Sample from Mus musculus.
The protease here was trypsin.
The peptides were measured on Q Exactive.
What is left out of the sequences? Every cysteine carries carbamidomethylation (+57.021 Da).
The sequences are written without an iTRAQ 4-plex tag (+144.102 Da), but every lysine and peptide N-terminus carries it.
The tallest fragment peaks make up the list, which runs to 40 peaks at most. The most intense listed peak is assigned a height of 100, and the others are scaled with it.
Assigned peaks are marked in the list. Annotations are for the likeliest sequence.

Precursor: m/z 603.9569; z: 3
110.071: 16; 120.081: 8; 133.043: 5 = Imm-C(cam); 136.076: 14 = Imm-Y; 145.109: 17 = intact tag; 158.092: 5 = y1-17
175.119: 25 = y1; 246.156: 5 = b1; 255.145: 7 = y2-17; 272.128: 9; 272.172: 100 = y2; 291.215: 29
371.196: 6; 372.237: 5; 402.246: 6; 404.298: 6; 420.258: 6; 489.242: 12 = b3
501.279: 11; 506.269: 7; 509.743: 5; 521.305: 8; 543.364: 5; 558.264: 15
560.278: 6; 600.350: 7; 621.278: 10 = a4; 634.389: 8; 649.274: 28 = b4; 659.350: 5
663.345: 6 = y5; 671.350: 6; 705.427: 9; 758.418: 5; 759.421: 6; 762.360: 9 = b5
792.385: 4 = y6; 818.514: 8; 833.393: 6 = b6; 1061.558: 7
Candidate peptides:
- TENCIANAEYIDPR (99%)
Modified residues: only the fixed ones
Elemental formula: C73[13C]3H120N21[15N]O27S
Monoisotopic mass: 1808.8485 Da
Protein: Ecto-ADP-ribosyltransferase 3 (Art3, Q8R2G4)
Protein positions: 263-276
Taxon: Mus musculus